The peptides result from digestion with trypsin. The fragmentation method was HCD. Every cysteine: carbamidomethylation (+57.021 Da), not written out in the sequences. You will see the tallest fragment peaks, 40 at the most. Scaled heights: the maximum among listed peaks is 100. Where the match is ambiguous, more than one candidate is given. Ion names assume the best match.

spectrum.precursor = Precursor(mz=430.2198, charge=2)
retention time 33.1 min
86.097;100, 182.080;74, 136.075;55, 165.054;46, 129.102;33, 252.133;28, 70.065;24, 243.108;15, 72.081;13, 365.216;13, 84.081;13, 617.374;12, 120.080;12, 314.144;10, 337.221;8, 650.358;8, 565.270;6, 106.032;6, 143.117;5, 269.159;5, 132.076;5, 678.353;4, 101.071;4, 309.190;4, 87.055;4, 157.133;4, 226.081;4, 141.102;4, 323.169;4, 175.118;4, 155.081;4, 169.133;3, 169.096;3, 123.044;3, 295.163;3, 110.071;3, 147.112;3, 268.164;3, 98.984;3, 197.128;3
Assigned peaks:
y1 +Y: 182.080
y2 +L: 295.163
b2 +NQ: 243.108
b3 +A: 314.144
b6 +PPG: 565.270
b7 +L: 678.353
b2-NH3: 226.081
a1: 87.055
a7: 650.358
internal AP-CO: 141.102
internal PG: 155.081
internal AP: 169.096
internal PPG: 252.133
internal PGL: 268.164
internal APPG: 323.169
internal PPGL: 365.216
immonium P: 70.065
immonium L/I: 86.097
immonium Q: 101.071
immonium Y: 136.075
Proposed sequence: NQAPPGLY [95%]
Modified residues: none | Elemental formula: C39H58N10O12 | Mass error: +1.7 ppm | Peptide ends: one end was not made by the enzyme | Residues the ladder does not order: N1-Q2, P4-G6